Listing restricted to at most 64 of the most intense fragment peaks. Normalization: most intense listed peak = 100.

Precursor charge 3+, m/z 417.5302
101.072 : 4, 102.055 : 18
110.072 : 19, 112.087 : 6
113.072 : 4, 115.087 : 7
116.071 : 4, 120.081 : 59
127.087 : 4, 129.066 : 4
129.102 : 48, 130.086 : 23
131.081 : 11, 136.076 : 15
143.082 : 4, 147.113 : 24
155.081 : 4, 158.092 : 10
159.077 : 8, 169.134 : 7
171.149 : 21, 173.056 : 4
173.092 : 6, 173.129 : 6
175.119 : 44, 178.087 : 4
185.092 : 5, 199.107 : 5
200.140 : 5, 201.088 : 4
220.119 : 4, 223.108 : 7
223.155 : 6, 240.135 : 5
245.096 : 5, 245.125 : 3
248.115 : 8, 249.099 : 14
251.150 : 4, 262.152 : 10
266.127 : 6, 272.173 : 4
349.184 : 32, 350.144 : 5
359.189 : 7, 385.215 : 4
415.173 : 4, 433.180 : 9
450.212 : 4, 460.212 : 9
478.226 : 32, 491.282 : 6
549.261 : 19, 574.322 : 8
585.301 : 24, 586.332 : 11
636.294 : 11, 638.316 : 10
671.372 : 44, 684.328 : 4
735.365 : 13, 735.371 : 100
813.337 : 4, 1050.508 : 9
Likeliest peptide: QHTTFSAESSR (prob. 99%)
Mass error: +0.0 ppm
Cleavages seen: 7 of 10
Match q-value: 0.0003
Taxon: Homo sapiens
Measured neutral mass: 1249.569 Da
Residues the ladder does not order: Q1-H2, T3-F5
Peak labels:
ion	m/z
a1	101.072
imm E	102.055
imm H	110.072
imm R-NH3	112.087
imm F	120.081
y1-NH3	158.092
y1	175.119
y2-NH3	245.125
b2-H2O	248.115
b2-NH3	249.099
y2	262.152
b2	266.127
y3	349.184
b3-NH3	350.144
b4-H2O	450.212
y4-H2O	460.212
y4	478.226
y5	549.261
y6	636.294

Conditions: The sample is from Homo sapiens. Experimental condition: strain: HCT116 RAD21-mAID-mClover OsTIR1; material: chromatin-bound protein immunoprecipitate. Peptides were produced with trypsin as the protease. The data come from Q Exactive. The software merged each recognised isotope cluster into one peak at charge 1.